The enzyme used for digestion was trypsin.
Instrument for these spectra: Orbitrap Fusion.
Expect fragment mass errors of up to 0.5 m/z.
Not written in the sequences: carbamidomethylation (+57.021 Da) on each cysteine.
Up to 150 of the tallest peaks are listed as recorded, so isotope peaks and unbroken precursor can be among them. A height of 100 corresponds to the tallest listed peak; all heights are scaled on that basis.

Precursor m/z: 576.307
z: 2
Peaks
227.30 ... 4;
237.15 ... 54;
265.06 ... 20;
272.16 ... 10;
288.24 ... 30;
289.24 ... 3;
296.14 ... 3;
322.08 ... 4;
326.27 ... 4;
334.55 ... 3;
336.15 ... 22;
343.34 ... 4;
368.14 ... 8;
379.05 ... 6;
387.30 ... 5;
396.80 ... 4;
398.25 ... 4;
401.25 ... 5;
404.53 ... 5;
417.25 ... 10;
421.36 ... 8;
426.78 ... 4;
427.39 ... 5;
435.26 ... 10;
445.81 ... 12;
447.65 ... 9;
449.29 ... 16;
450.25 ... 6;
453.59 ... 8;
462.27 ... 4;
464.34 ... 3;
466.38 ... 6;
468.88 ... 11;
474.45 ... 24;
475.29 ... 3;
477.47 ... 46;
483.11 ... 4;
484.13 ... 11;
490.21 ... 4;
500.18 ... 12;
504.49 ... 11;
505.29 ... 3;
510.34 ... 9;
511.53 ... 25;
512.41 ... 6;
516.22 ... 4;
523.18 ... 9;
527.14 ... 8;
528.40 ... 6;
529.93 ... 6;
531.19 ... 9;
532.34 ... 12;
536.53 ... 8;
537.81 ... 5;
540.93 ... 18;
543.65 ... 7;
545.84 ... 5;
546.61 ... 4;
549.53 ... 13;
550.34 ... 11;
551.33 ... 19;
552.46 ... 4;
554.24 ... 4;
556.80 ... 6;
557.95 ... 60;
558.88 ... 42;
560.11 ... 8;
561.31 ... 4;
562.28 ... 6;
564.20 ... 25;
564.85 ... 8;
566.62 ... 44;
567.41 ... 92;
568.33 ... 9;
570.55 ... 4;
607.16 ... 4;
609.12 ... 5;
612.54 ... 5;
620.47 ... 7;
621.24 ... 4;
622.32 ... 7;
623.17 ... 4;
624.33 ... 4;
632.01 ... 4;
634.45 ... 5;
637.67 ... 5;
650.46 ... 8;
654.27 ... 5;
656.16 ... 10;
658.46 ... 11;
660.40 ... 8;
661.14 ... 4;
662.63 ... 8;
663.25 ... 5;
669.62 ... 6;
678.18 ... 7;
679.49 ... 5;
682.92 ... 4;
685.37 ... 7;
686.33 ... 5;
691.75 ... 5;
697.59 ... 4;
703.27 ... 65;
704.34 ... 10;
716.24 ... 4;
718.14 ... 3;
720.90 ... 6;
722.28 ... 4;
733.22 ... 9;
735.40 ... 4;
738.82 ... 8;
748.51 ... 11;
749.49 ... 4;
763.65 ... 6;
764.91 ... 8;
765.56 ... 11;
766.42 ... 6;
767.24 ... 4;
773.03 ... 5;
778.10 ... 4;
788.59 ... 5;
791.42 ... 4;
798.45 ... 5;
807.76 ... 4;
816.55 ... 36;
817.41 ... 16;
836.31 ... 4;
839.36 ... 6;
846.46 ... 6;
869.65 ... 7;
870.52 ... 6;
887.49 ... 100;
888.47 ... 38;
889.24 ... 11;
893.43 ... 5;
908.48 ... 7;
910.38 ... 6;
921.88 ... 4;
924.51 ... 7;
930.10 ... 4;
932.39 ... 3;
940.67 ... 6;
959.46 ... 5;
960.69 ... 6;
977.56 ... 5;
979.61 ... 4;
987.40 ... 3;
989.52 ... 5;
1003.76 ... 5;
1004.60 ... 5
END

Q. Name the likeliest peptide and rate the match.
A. TYALQTGELR
Est. probability: 99%

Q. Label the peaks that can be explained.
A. 288.24 y2, 417.25 y3, 474.45 y4, 703.27 y6, 816.55 y7, 887.49 y8, 265.06 b2, 336.15 b3, 449.29 b4, 735.40 b7, 977.56 b9, 660.40 b6-H2O, 846.46 b8-H2O, 959.46 b9-H2O, 237.15 a2, 567.41 prec-H2O(2+), 450.25 b4 M+1, 475.29 y4 M+1, 704.34 y6 M+1, 817.41 y7 M+1, 888.47 y8 M+1

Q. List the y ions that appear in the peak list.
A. y2, y3, y4, y6, y7 and y8.